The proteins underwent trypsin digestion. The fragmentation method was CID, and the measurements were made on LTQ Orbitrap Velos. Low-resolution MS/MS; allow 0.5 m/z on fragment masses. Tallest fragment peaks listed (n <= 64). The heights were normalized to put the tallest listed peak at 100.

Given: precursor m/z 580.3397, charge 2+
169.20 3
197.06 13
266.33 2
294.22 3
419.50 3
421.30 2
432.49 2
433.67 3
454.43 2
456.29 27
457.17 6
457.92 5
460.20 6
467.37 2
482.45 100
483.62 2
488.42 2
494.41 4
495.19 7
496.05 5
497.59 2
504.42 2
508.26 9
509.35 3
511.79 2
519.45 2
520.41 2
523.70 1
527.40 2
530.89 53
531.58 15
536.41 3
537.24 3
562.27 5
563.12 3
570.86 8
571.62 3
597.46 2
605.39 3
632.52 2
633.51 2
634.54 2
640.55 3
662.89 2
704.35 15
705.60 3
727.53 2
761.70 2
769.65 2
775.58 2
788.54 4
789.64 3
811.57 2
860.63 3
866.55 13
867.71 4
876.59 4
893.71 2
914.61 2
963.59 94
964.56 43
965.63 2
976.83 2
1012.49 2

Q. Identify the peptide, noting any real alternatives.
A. {"VPPPPTDPIVK": "firm, 99%"}

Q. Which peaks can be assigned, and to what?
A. 456.29 y4; 866.55 y8; 963.59 y9; 482.45 y9²⁺; 530.89 y10²⁺; 197.06 b2; 294.22 b3; 704.35 b7; 914.61 b9; 169.20 a2; 457.17 y4 M+1; 867.71 y8 M+1; 964.56 y9 M+1

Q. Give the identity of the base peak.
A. The signal at m/z 482.45 corresponds to y9²⁺, namely the last 9 residues (PPPTDPIVK), charge 2+.